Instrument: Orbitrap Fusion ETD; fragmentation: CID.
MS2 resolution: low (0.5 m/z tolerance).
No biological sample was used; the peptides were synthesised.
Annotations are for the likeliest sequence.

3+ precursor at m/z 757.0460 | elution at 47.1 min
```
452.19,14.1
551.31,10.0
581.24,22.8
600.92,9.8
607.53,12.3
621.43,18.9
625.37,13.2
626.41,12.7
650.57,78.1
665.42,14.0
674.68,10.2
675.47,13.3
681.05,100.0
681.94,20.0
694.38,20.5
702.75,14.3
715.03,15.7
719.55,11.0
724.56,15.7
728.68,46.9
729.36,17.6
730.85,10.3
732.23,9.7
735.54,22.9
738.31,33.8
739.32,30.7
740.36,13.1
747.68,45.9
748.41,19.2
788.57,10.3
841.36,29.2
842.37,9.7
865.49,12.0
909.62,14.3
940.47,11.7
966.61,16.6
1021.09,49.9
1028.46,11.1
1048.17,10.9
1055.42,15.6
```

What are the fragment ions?
452.19 y3; 581.24 y4; 621.43 y9^2+; 665.42 b11^2+; 681.05 y16^3+; 694.38 y5; 702.75 y10^2+; 715.03 b12^2+; 788.57 b13^2+; 841.36 y6; 842.37 y6 13C; 865.49 b8; 909.62 b15^2+; 940.47 y7; 966.61 b16^2+; 1021.09 y16^2+; 1028.46 b9; 1048.17 b17^2+; 1055.42 y8

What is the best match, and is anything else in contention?
LDPVQKALYWDVM[Oxidation]LENYR - 98%

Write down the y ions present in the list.
y3, y4, y5, y6, y7, y8, y9, y10 and y16.

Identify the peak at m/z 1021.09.
At m/z 1021.09: y16^2+, corresponding to the last 16 residues (PVQKALYWDVMLENYR), charge 2+.

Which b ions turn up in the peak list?
b8, b9, b11, b12, b13, b15, b16 and b17.